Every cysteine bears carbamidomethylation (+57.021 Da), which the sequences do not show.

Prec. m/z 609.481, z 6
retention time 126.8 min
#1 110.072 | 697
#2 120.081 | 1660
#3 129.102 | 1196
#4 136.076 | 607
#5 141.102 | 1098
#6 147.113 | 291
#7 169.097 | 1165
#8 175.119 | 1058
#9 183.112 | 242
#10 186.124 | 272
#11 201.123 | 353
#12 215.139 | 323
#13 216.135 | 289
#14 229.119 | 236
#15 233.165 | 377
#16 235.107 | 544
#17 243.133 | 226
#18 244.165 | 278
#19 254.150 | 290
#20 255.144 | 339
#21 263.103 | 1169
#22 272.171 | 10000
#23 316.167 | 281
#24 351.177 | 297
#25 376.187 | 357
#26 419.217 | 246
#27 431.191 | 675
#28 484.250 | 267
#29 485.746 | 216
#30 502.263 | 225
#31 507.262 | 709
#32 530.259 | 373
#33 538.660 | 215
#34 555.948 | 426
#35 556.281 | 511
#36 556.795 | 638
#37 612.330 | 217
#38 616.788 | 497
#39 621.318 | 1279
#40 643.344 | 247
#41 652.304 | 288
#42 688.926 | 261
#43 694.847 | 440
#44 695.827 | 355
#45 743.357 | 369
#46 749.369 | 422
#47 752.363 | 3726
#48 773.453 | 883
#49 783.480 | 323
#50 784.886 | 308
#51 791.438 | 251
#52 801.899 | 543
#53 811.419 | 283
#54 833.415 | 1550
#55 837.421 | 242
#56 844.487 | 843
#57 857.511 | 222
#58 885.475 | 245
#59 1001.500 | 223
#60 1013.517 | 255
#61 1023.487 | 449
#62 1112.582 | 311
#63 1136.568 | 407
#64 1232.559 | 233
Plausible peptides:
  LSAPHLHQEVEFDVLPAFDVLGHVNTSSKPDPR - 90%
PTMs: none; Calculated mass: 3650.8481 Da; Share of listed intensity explained: 70%; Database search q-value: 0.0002; Order taken from the database: L1-S2, A3-E9, L15-F18, D19-V24, N25-K29, P30-D31
Fragment annotation: 272.171 y2, 752.363 b13^2, 120.081 imm. F, 621.318 b11^2, 263.103 internal-FD, 169.097 internal-AP, 141.102 internal-AP-CO, 175.119 y1, 507.262 b9^2, 110.072 imm. H, 431.191 internal-PAFD, 556.795 b10^2, 235.107 internal-FD-CO, 801.899 b14^2, 694.847 b12^2, 530.259 internal-PAFDV, 743.357 b13-H2O^2, 376.187 internal-VEF, 201.123 b2, 255.144 y2-NH3, 1112.582 b10, 351.177 internal-HVN, 254.150 b3-H2O, 216.135 internal-SK, 811.419 y15^2, 316.167 internal-PAF, 244.165 a3, 484.250 y4, 1013.517 b9, 643.344 internal-PAFDVL, 183.112 b2-H2O, 229.119 internal-EV, 1001.500 y9

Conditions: The sample derives from Mus musculus. Conditions of this sample: genotype: wild type; material: intestine; extract: integral membrane fraction (carbonate-extracted); time: adult. The proteins were cleaved with trypsin.